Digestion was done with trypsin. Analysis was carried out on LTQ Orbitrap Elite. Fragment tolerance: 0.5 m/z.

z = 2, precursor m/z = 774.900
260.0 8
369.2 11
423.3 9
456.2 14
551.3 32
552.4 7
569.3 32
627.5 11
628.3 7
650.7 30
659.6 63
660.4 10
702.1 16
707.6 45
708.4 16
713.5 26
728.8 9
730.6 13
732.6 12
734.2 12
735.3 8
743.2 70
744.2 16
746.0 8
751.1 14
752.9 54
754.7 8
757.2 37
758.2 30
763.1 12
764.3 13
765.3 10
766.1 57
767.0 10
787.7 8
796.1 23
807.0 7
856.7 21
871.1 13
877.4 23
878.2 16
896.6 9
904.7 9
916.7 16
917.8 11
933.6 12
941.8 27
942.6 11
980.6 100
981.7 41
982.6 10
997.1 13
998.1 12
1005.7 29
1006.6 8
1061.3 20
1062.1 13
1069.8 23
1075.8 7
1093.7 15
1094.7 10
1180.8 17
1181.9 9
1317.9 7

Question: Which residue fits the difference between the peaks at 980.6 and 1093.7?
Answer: The distance between the peaks is 113.1, which fits the residue mass of leucine or isoleucine (L/I), 113.1.

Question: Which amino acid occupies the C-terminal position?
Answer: K, lysine.

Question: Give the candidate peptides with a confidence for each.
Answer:
1. AC[Carbamidomethyl]HSLPSM[Oxidation]LLLYK [very strong]

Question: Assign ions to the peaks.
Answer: 369.2 b3; 423.3 y3; 456.2 b4; 551.3 b5-H2O; 552.4 b5-H2O 13C; 569.3 b5; 659.6 y11^2+; 766.1 precursor-H2O^2+; 980.6 y8; 981.7 y8 13C; 1075.8 y9-H2O; 1093.7 y9; 1094.7 y9 13C; 1180.8 y10; 1181.9 y10 13C; 1317.9 y11

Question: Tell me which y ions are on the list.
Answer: y3, y8, y9, y10 and y11.

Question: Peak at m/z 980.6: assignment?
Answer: Ion y8 is the peak at m/z 980.6: the last 8 residues (PSMLLLYK), charge 1+.